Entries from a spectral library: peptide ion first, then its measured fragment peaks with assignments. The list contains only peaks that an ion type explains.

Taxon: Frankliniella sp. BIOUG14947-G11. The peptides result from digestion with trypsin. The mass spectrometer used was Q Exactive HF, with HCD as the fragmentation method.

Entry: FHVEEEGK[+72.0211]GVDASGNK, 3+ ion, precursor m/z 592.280
1. 747.3620 | 999 y8
2. 129.1022 | 498 y1-H2O
3. 285.1339 | 336 b2
4. 476.2458 | 321 y5
5. 405.2085 | 204 y4
6. 642.2869 | 203 b5
7. 1085.4850 | 200 b9
8. 384.2018 | 199 b3
9. 771.3274 | 193 b6
10. 690.3402 | 162 y7
11. 318.1770 | 158 y3
12. 1028.4606 | 140 b8
13. 157.0969 | 136 int. GV
14. 513.2452 | 111 b4
15. 258.1444 | 72 int. GK[+72.0211]
16. 261.1560 | 69 y2
17. 272.1224 | 57 int. GVD
18. 505.7325 | 54 b8-H2O^2
19. 474.2430 | 49 y9^2
20. 244.1287 | 47 y2-NH3
21. 257.1402 | 43 a2
Match probability: 90%